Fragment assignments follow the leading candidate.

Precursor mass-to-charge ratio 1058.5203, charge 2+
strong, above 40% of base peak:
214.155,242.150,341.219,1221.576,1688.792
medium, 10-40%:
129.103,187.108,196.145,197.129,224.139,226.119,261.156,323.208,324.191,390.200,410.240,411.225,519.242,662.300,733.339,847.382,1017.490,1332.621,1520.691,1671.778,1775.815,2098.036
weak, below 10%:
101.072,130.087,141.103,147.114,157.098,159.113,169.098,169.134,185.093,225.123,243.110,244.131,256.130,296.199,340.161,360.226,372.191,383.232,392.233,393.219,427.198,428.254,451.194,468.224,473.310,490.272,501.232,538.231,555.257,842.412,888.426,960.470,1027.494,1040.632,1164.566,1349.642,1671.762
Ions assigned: 147.114 y1; 261.156 y2; 390.200 y3; 519.242 y4; 662.300 y5; 733.339 y6; 847.382 y7; 960.470 y8; 1017.490 y9; 1164.566 y10; 1221.576 y11; 1349.642 y12; 1520.691 y14; 1688.792 y16; 1775.815 y17; 888.426 y17(2+); 242.150 b2; 341.219 b3; 428.254 b4; 129.103 y1-H2O; 130.087 y1-NH3; 244.131 y2-NH3; 372.191 y3-H2O; 501.232 y4-H2O; 1332.621 y12-NH3; 1671.762 y16-NH3; 224.139 b2-H2O; 225.123 b2-NH3; 323.208 b3-H2O; 324.191 b3-NH3; 410.240 b4-H2O; 411.225 b4-NH3; 101.072 a1; 214.155 a2; 141.103 int PA-CO; 157.098 int SP-CO; 159.113 int VS-CO; 169.098 int PA; 185.093 int SP; 187.108 int VS; 226.119 int PAG; 243.110 int NQ; 256.130 int SPA; 340.161 int PAGN; 468.224 int PAGNQ
Sequence: QLVSPAGNQGFGLNAE[Methyl]EENK
Match confidence: 90%
Theoretical neutral mass: 2115.0233 Da
Explained intensity: 84%
Organism: Bacillus subtilis
Neutral mass: 2115.026 Da
Order not fixed by the main ion series: Q1-L2, P5-A6, G7-N8

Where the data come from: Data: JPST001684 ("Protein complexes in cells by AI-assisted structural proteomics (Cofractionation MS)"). The sample comes from Bacillus subtilis subsp. subtilis str. 168. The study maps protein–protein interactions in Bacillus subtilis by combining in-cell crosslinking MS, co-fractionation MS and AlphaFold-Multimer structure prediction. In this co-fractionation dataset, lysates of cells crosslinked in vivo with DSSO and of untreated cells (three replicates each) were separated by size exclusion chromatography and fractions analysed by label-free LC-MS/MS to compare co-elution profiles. Sample conditions: strain: 168. The enzyme used for digestion was trypsin. Mass spectrometer: Q Exactive.